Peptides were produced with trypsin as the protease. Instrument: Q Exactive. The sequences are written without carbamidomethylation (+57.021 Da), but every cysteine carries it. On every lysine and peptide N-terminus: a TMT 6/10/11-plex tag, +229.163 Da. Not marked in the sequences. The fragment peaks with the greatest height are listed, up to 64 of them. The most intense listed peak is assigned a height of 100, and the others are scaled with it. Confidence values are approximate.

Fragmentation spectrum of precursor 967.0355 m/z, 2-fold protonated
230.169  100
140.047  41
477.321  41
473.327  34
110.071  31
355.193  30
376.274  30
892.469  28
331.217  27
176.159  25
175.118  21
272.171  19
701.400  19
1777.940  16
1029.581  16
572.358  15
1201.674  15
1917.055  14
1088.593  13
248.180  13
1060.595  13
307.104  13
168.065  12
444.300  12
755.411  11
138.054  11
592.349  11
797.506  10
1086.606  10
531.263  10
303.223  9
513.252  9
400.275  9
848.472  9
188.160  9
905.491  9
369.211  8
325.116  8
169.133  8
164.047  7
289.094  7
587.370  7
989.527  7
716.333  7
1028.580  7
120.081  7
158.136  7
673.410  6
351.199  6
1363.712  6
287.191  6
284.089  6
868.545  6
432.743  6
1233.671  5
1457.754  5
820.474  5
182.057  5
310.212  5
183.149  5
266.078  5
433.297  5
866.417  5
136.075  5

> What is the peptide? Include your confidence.
TIQEFGPPLEDTK (high)

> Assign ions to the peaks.
376.274 -> y(1)+, 477.321 -> y(2)+, 592.349 -> y(3)+, 1028.580 -> y(7)+, 331.217 -> b(1)+, 444.300 -> b(2)+, 572.358 -> b(3)+, 701.400 -> b(4)+, 848.472 -> b(5)+, 905.491 -> b(6)+, 303.223 -> a(1)+, 673.410 -> a(4)+, 820.474 -> a(5)+, 120.081 -> immonium F, 230.169 -> cleaved tag

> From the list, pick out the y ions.
y1, y2, y3 and y7.